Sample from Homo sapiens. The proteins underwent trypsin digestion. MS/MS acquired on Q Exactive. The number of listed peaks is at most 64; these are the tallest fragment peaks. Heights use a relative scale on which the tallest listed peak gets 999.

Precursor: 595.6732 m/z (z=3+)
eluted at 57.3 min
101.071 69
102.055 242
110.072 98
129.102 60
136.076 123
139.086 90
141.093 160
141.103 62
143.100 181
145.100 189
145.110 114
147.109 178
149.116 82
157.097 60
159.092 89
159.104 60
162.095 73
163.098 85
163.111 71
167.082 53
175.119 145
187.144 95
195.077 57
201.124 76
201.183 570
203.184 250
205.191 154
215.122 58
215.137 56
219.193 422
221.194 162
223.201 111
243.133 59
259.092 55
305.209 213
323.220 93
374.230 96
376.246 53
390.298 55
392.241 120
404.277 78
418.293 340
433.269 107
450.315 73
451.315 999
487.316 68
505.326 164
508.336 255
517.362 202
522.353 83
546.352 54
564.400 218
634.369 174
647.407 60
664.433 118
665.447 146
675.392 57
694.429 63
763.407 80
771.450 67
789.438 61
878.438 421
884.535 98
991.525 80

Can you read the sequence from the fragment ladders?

Given a precursor m/z of 595.6732 and a charge of 3+, the neutral mass equals 1783.998 Da.

Stepping through the y ions from the C-terminus, beginning from water plus a proton (19.018):
y1 451.315: +432.297 = K(+304.21)
y2 564.400: +113.085 = L/I
y3 665.447: +101.047 = T
The last y ion falls 1119.56 short of MH+, which corresponds to unidentified residues

b ions in order from the N-terminus, measured from a proton (1.007):
b1 392.241: +391.234 = S with the terminal +304.21
b2 505.326: +113.085 = L/I
b3 634.369: +129.043 = E
b4 763.407: +129.038 = E
b5 878.438: +115.031 = D
b6 991.525: +113.087 = L/I

b 991.525 plus y 665.447 differs from the neutral mass plus two protons by 129.04 = E

The peptide that matches is [+304.2054]-SLEEDLETLK[+304.2054], with a calculated mass of 1784.003 Da. Caveat: nothing in these steps tells L from I.

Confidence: 0.99
Peak assignments:
| m/z | ion |
|---|---|
| 102.055 | imm. E |
| 305.209 | intact tag |
| 392.241 | b1 |
| 451.315 | y1 |
| 487.316 | b2-H2O |
| 505.326 | b2 |
| 564.400 | y2 |
| 634.369 | b3 |
| 665.447 | y3 |
| 763.407 | b4 |
| 878.438 | b5 |
| 991.525 | b6 |